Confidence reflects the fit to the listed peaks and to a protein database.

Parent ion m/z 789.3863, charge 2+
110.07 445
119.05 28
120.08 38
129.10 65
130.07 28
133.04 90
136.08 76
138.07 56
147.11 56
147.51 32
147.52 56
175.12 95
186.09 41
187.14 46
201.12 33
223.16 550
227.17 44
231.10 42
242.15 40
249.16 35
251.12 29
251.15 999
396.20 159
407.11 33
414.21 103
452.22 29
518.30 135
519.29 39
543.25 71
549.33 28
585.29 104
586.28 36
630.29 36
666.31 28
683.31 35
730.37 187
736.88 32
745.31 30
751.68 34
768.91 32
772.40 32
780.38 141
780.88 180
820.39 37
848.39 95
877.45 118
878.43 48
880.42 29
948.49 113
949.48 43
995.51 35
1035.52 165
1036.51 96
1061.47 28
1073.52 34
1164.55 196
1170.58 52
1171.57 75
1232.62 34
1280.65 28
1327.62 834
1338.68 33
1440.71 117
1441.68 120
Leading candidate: HLYESAFPDLTER
Confidence in the match: 99%
Modified residues: none | Error: +3.7 ppm | Share of listed intensity explained: 73% | Cleavages seen: 9 of 12 | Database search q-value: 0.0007 | Species: Pristionchus pacificus | Observed mass: 1576.758 Da
Fragment matches: immonium H 110.07, immonium F 120.08, immonium Y 136.08, y(1) 175.12, a(2) 223.16, int(TE) 231.10, b(2) 251.15, b(3)-H2O 396.20, b(3) 414.21, y(4) 518.30, b(4) 543.25, b(5) 630.29, b(6)-H2O 683.31, y(6) 730.37, parent-H2O++ 780.38, parent-NH3++ 780.88, b(7) 848.39, y(7) 877.45, y(8) 948.49, y(9) 1035.52, y(10) 1164.55, y(11) 1327.62, y(12) 1440.71

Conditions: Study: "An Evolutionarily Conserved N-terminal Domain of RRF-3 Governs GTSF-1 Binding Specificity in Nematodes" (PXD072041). Organisms in this study: Caenorhabditis briggsae and Pristionchus pacificus. The sample: material: whole animals (gravid adults); genotype: wild type; treatment: IgG control (rabbit IgG); time: adult; extract: immunoprecipitation. Peptides were generated by digestion with trypsin. Mass spectrometer: Q Exactive Plus. Fragmentation method: HCD.